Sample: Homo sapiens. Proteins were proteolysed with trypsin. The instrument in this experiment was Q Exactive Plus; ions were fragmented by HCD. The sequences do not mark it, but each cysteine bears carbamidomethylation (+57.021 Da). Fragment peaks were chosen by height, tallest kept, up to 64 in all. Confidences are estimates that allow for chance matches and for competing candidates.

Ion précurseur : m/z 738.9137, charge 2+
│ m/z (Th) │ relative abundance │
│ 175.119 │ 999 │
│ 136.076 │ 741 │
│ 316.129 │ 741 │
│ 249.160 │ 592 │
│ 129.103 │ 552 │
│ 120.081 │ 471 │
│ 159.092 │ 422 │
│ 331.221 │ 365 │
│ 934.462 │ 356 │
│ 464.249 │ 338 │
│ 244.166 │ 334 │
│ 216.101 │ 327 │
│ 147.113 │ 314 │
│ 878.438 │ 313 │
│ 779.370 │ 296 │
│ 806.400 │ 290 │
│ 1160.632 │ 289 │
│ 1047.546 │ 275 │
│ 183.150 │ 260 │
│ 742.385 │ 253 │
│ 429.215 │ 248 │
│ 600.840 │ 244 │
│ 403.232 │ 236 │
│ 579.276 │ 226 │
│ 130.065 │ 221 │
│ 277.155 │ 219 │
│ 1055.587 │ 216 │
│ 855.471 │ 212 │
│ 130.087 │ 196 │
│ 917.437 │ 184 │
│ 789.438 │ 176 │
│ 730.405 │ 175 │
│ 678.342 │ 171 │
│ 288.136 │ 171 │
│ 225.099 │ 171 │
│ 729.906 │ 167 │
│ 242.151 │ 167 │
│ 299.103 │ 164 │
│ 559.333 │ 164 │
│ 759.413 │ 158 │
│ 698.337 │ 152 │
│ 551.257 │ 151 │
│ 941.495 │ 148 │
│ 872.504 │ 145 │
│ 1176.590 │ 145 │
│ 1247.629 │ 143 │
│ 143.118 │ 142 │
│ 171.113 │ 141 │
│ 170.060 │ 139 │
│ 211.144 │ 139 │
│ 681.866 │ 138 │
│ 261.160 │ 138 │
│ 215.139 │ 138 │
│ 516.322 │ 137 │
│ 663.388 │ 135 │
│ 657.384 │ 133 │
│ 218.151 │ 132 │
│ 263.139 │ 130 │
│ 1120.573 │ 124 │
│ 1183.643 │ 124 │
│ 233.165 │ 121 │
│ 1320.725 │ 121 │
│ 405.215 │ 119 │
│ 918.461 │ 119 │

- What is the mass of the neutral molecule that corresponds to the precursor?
  1475.813 Da, calculated as (m/z − 1.00728) × 2.

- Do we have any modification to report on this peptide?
  No modification to report.

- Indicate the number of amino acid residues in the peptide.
  12 residues.

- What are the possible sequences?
  1. YLQSLLAEVERR (confidence 0.99)

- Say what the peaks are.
  175.119,y(1)
331.221,y(2)
559.333,y(4)
759.413,y(6)
872.504,y(7)
600.840,y(10)++
657.384,y(11)++
277.155,b(2)
405.215,b(3)
742.385,y(6)-NH3
855.471,y(7)-NH3
1055.587,y(9)-NH3
1183.643,y(10)-NH3
249.160,a(2)
729.906,prec-H2O++
730.405,prec-NH3++
136.076,immonium Y
Likely also present: LGEHNIDVLEGNEQFINAAK, 3+, precursor 737.71. Ions: y(1) 147.113, b(2) 171.113, y(2) 218.151, y(4) 403.232, b(5) 551.257, y(6) 663.388, b(7) 779.370, b(8) 878.438, b(10) 1120.573